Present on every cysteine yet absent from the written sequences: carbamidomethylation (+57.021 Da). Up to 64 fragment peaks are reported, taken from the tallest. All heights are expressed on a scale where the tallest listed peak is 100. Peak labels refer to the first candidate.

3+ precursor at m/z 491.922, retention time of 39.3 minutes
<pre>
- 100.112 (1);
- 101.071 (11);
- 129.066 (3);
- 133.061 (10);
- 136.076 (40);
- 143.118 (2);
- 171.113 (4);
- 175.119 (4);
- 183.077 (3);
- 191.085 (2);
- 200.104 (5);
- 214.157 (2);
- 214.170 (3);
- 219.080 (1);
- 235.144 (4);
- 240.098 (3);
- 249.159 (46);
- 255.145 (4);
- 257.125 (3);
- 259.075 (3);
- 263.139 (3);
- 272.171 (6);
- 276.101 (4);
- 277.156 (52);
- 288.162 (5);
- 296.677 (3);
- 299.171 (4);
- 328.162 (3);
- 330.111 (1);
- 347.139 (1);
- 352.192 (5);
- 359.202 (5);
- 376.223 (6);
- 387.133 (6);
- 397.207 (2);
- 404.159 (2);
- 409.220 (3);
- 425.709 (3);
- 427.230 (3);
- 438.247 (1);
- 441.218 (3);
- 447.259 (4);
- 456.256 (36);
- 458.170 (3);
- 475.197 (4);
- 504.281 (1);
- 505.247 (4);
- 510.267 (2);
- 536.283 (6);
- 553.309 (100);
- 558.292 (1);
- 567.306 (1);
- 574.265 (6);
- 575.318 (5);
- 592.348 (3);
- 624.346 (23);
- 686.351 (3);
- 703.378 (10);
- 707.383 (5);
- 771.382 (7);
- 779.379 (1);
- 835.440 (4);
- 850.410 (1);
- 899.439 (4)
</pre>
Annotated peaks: [(175.119, "y1 +R"), (272.171, "y2 +P"), (359.202, "y3 +S"), (456.256, "y4 +P"), (553.309, "y5 +P"), (624.346, "y6 +A"), (771.382, "y7 +M[+15.9949]"), (899.439, "y8 +Q"), (277.156, "b2 +LY"), (376.223, "b3 +V"), (447.259, "b4 +A"), (575.318, "b5 +Q"), (703.378, "b6 +Q"), (850.410, "b7 +M[+15.9949]"), (255.145, "y2-NH3"), (438.247, "y4-H2O"), (536.283, "y5-NH3"), (707.383, "y7-CH4SO"), (835.440, "y8-CH4SO"), (441.218, "y8-H2O(2+)"), (505.247, "y9-H2O(2+)"), (558.292, "b5-NH3"), (686.351, "b6-NH3"), (249.159, "a2"), (143.118, "int VA-CO"), (171.113, "int VA"), (191.085, "int M[+15.9949]A-CO"), (200.104, "int AQ"), (219.080, "int M[+15.9949]A"), (235.144, "int YV-CO"), (257.125, "int QQ"), (263.139, "int YV"), (276.101, "int QM[+15.9949]"), (299.171, "int VAQ"), (328.162, "int AQQ"), (347.139, "int QM[+15.9949]A"), (404.159, "int QQM[+15.9949]"), (427.230, "int VAQQ"), (475.197, "int AQQM[+15.9949]"), (101.071, "Q immonium"), (136.076, "Y immonium")]
Peptide call: LYVAQQM[+15.9949]APPSPR 0.99
Modified residues: oxidation on M7; Formula: C65H104N18O19S; Calculated mass: 1472.7446 Da; Matched intensity: 86%; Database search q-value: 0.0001; Source protein: RNA-binding motif, single-stranded-interacting protein 2 (Rbms2, Q8VC70); Residues: 23-35; Observed mass: 1472.744 Da

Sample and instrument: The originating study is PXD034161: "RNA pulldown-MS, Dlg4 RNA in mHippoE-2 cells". The sample was sourced from Mus musculus. The study seeks RNA-binding proteins that prefer m6A-modified RNA, using a biotinylated RNA bait from a known m6A site in the Dlg4 (PSD-95) mRNA 3'-UTR. Lysates of a mouse hippocampal cell line were pulled down with m6A-RNA, unmodified A-RNA or no RNA, and the eluates were compared by proteomics. Sample conditions: strain: mHippoE-2; material: hippocampal cell line lysate; extract: RNA pulldown, streptavidin-agarose, biotin elution. Cleavage enzyme: trypsin. The peptides were measured on Q Exactive HF.